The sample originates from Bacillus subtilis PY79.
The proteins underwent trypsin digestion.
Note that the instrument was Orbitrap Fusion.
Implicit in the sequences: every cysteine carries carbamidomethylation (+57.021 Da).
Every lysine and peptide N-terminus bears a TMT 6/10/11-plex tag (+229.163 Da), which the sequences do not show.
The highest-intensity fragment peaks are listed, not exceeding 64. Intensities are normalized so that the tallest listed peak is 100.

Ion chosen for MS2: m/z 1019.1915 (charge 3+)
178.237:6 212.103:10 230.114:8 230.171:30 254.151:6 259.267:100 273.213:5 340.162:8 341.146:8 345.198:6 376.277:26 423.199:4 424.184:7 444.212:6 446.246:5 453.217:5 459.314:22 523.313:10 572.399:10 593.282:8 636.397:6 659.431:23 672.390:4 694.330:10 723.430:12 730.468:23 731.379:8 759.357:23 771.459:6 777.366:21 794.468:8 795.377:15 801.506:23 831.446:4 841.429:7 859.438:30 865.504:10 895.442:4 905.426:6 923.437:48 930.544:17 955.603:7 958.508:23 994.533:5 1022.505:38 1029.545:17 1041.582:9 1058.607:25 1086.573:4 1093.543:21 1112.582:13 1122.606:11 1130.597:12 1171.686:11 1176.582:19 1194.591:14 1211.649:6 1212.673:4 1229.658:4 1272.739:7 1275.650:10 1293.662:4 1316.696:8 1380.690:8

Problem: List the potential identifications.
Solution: DTM[Oxidation]TTQVATVSPNQTIQEAASLM[Oxidation]K
Chance of being right: 99%

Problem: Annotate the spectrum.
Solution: 376.277 [y1], 523.313 [y2], 636.397 [y3], 723.430 [y4], 794.468 [y5], 865.504 [y6], 1122.606 [y8], 345.198 [b1], 446.246 [b2], 593.282 [b3], 694.330 [b4], 795.377 [b5], 923.437 [b6], 1022.505 [b7], 1093.543 [b8], 1194.591 [b9], 1293.662 [b10], 1380.690 [b11], 459.314 [y2-CH4SO], 572.399 [y3-CH4SO], 659.431 [y4-CH4SO], 730.468 [y5-CH4SO], 801.506 [y6-CH4SO], 930.544 [y7-CH4SO], 1058.607 [y8-CH4SO], 1171.686 [y9-CH4SO], 1272.739 [y10-CH4SO], 731.379 [b5-CH4SO], 777.366 [b5-H2O], 859.438 [b6-CH4SO], 905.426 [b6-H2O], 958.508 [b7-CH4SO], 1029.545 [b8-CH4SO], 1130.597 [b9-CH4SO], 1176.582 [b9-H2O], 1229.658 [b10-CH4SO], 1275.650 [b10-H2O], 1316.696 [b11-CH4SO], 895.442 [a6], 212.103 [internal-AAS-H2O], 230.114 [internal-AAS], 340.162 [internal-PNQ], 230.171 [tag ion]

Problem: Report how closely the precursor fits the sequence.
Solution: m/z (calc) = 1019.1946; error = -3.0 ppm.